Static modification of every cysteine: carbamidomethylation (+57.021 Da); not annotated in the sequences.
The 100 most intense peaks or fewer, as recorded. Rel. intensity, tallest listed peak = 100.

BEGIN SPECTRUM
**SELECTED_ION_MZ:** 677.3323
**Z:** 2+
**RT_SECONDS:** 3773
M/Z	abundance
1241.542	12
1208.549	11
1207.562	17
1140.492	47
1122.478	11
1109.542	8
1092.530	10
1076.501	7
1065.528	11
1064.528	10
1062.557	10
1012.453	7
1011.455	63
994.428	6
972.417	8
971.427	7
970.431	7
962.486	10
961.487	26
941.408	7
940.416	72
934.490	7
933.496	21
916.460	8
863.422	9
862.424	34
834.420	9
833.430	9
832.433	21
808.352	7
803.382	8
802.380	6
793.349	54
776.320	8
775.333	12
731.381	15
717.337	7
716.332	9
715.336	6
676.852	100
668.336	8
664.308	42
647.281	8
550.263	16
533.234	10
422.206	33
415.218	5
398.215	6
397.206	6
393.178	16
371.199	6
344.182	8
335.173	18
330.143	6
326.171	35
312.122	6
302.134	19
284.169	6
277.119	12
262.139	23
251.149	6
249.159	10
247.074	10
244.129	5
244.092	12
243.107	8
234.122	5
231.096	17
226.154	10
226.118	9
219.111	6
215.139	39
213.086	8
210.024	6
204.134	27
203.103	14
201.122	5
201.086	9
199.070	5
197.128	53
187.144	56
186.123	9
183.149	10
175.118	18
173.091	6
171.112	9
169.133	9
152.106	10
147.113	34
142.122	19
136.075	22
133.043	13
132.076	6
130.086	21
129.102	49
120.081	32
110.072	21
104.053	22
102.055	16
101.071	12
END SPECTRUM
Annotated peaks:
* 147.113 = y(1) +K
* 262.139 = y(2) +D
* 393.178 = y(3) +M
* 970.431 = y(8)
* 731.381 = b(7)
* 862.424 = b(8) +M
* 961.487 = b(9) +V
* 1092.530 = b(10) +M
* 1207.562 = b(11) +D
* 129.102 = y(1)-H2O
* 130.086 = y(1)-NH3
* 244.129 = y(2)-H2O
* 933.496 = a(9)
* 1064.528 = a(10)
* 668.336 = precursor-H2O 2+
* 104.053 = immonium M
* 136.075 = immonium Y
* 863.422 = b(8) isotope
* 962.486 = b(9) isotope
* 971.427 = y(8) isotope
* 1065.528 = a(10) isotope
Leading candidate: GGIRPSYMVMDK (almost certain, 99%)
PTMs: none; Precursor mass error: -5.9 ppm; Bonds covered: 6 of 11; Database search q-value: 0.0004; Protein: Trichohyalin-plectin-homology domain-containing protein (DPMN_057901, A0A9D4C109); Location: 501-512; Neutral mass: 1352.650 Da; Residues whose order the peaks leave open: G1-R4, P5-Y7

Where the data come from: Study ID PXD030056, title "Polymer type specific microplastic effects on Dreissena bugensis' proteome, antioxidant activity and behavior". Sample species: Dreissena rostriformis bugensis. Experimental condition: material: digestive gland. Protease used: trypsin. Spectrometer: Q Exactive HF-X.